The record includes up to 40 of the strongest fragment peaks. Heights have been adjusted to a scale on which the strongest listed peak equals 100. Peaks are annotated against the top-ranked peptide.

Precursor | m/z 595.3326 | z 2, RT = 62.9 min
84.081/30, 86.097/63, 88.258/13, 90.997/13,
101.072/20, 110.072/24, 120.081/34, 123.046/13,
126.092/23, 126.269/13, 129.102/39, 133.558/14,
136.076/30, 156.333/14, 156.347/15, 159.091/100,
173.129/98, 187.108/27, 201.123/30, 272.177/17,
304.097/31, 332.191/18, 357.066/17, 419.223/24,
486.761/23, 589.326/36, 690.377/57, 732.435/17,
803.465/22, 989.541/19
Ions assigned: K-NH3 immonium = 84.081, L/I immonium = 86.097, y1-H2O+ = 129.102, W immonium = 159.091, a2+ = 173.129, y2-NH3+ = 187.108, b2+ = 201.123, y4+ = 332.191, y5+ = 419.223, y10-NH3++ = 486.761, y7+ = 589.326, y8+ = 690.377, y9+ = 803.465, y10+ = 989.541
First choice: TVWLTGLSGAGK [99%]
Elemental formula: C54H88N14O16 | Monoisotopic mass: 1188.6503 Da | Bonds covered: 6 of 11 | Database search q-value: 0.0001 | Observed mass: 1188.651 Da | Residues whose order the peaks leave open: T1-V2, G6-L7, G9-K12

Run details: The sample was prepared from Homo sapiens. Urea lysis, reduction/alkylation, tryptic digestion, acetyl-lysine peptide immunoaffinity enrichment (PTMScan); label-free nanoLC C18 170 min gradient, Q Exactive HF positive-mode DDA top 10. Sample conditions: strain: SGBS; material: differentiating adipocytes (cells); treatment: adipogenic differentiation; extract: acetyl-lysine immunoaffinity enriched peptides. The digestion used trypsin. Recorded on Q Exactive HF.